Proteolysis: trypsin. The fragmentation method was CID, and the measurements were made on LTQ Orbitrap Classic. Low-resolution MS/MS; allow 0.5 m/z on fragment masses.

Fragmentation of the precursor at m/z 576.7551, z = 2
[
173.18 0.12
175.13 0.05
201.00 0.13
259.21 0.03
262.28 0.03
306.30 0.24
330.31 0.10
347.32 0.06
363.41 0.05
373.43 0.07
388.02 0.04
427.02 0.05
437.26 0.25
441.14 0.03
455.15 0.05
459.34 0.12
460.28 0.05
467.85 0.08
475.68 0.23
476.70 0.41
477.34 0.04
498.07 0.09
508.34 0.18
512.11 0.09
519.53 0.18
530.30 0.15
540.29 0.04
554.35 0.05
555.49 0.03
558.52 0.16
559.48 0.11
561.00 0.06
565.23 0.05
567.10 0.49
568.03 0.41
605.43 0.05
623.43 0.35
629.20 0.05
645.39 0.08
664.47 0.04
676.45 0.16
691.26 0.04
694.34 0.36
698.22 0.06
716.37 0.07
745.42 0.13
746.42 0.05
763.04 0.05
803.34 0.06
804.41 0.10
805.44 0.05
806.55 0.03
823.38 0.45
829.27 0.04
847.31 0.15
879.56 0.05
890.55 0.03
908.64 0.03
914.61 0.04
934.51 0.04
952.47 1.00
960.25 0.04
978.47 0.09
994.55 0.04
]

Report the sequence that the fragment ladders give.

Neutral mass 1151.496 Da (precursor m/z 576.7551, 2+).

Series: y; read from: C-terminus; start: water plus a proton (19.018):
y1 175.13: +156.11 = R
y2 306.30: +131.17 = M
y3 437.26: +130.96 = M
y4 508.34: +71.08 = A
y5 623.43: +115.09 = D
y6 694.34: +70.91 = A
y7 823.38: +129.04 = E
y8 952.47: +129.09 = E
The gap from the last y ion to the whole peptide (MH+) is 200.03, which corresponds to a mass that would fit A + E, or C + P, or L/I + S, or T + V

b ladder (N-terminus first), start = proton (1.007):
b ion 330.31: +329.30 = a stretch of undetermined residues
b ion 459.34: +129.03 = E
b ion 530.30: +70.96 = A
b ion 645.39: +115.09 = D
b ion 716.37: +70.98 = A
b ion 847.31: +130.94 = M
b ion 978.47: +131.16 = M
The gap from the last b ion to the whole peptide (MH+, less water) is 156.02, which corresponds to R

Together the steps give <200.03>EEADAMMR, with each open stretch written as its mass.

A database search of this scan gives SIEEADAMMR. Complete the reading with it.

The gap of 200.03 is SI, calculated 200.116.
Its calculated mass is 1151.495 Da, and the precursor gives 1151.496.

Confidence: 99%
Peak annotations: 952.47 [y(8)], 823.38 [y(7)], 476.70 [y(8)²⁺], 694.34 [y(6)], 623.43 [y(5)], 437.26 [y(3)], 306.30 [y(2)], 508.34 [y(4)], 676.45 [y(6)-H2O], 530.30 [b(5)], 847.31 [b(8)], 173.18 [a(2)], 459.34 [b(4)], 330.31 [b(3)], 978.47 [b(9)], 645.39 [b(6)], 467.85 [y(8)-H2O²⁺], 716.37 [b(7)], 460.28 [b(4) M+1], 175.13 [y(1)], 934.51 [y(8)-H2O]